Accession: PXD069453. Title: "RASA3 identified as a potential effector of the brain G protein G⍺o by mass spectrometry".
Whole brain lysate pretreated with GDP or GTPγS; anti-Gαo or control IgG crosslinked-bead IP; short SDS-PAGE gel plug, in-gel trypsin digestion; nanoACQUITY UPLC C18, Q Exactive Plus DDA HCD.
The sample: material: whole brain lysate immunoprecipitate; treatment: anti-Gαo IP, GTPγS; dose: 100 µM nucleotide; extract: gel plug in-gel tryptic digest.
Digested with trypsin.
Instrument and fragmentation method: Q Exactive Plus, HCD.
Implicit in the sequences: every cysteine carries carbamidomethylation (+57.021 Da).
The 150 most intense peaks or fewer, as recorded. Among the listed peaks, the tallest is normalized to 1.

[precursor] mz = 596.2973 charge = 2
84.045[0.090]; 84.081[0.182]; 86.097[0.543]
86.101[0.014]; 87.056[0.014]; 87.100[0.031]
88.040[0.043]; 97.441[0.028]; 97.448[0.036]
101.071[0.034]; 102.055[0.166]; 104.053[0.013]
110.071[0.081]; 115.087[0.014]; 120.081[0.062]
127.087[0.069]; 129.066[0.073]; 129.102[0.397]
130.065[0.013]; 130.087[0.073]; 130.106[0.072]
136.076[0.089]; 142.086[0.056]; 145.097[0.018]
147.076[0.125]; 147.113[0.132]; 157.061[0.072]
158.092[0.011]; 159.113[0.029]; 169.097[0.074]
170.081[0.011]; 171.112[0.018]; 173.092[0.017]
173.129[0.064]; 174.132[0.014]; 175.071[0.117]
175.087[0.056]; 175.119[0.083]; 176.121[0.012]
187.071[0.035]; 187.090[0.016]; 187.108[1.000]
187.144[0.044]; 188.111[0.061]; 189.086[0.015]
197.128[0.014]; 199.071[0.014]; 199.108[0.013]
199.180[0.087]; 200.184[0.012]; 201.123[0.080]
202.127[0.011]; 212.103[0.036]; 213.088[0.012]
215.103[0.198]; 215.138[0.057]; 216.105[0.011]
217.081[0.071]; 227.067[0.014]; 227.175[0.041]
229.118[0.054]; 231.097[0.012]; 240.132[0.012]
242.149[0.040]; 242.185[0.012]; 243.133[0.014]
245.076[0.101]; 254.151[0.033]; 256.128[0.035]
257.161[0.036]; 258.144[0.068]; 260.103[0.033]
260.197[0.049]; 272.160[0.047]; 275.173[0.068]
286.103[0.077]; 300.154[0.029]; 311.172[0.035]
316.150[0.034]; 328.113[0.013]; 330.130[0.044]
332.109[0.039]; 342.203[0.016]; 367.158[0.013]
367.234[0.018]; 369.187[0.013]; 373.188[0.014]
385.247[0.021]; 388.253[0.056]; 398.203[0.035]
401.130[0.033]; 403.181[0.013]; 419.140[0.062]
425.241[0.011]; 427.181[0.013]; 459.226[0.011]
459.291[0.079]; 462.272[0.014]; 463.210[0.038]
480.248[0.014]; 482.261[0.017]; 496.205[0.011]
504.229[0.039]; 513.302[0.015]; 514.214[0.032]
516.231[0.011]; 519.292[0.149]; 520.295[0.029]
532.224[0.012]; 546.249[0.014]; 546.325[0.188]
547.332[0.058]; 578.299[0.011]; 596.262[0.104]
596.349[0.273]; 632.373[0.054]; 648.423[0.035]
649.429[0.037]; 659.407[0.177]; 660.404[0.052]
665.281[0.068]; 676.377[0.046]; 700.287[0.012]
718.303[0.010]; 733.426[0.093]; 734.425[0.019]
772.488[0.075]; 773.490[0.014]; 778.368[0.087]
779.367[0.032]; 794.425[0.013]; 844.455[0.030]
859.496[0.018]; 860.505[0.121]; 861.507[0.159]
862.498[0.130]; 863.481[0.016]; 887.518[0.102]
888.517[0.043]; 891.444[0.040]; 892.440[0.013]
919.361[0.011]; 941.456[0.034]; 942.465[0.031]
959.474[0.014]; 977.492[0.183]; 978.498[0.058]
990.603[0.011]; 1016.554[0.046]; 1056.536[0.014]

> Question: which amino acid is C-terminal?
Lysine [K].

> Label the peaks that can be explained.
- y1 +K, 147.113
- y2 +I, 260.197
- y3 +W[Oxidation], 462.272
- y4 +G, 519.292
- y5 +I, 632.373
- y6 +T, 733.426
- y8 +DE, 977.492
- b2 +DV, 215.103
- b3 +D, 330.130
- y1-H2O, 129.102
- y1-NH3, 130.087
- y2-H2O, 242.185
- y7-H2O, 844.455
- y8-H2O, 959.474
- y8-H2O(2+), 480.248
- a1, 88.040
- a2, 187.108
- internal-TIG-H2O, 254.151
- internal-TIG, 272.160
- internal-IGW[Oxidation], 373.188
- Imm-E-H2O, 84.045
- Imm-K-NH3, 84.081
- Imm-L/I, 86.097
- Imm-E, 102.055
- Imm-L/I isotope, 87.100
- y1-H2O isotope, 130.106
- a2 isotope, 188.111
- b2 isotope, 216.105
- y4 isotope, 520.295
- y6 isotope, 734.425
- y8 isotope, 978.498

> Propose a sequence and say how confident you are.
DVDETIGW[Oxidation]IK
Confidence: high, 90%
Close rivals: n/a

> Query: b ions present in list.
b2 and b3.